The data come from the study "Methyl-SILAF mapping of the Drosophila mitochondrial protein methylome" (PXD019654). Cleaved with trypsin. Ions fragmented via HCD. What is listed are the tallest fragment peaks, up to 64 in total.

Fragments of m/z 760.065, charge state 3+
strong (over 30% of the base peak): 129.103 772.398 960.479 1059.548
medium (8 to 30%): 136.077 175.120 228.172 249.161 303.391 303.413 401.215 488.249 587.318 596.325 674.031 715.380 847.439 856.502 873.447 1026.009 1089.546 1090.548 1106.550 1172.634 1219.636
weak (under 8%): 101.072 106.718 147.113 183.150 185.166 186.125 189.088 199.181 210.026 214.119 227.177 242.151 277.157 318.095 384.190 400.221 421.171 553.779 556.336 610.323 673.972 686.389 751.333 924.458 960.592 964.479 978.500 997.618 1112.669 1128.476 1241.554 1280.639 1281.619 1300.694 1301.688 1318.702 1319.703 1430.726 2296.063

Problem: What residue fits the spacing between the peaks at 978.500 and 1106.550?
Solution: Spacing 128.050 -> glutamine (Q), residue mass 128.059.

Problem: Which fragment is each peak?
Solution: {"960.479": "y9", "1059.548": "y10", "772.398": "y7", "873.447": "y8", "488.249": "y4", "587.318": "y5", "136.077": "Y immonium", "401.215": "y3", "228.172": "b2", "715.380": "y6", "1026.009": "y19 2+", "1106.550": "b10", "175.120": "y1", "1219.636": "b11", "1172.634": "y11", "610.323": "b11 2+", "400.221": "b4", "186.125": "internal KG", "384.190": "y3-NH3", "242.151": "internal QI", "553.779": "b10 2+", "421.171": "internal YEQ", "978.500": "b9", "686.389": "b7", "1301.688": "b12-NH3", "189.088": "internal ST", "1300.694": "y12", "1318.702": "b12", "101.072": "Q immonium"}

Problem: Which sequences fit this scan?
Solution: VKGDTGKYEQIVSTGQVSPER 98%

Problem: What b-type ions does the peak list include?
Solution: b2, b4, b7, b9, b10, b11 and b12.

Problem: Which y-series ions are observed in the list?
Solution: y1, y3, y4, y5, y6, y7, y8, y9, y10, y11, y12 and y19.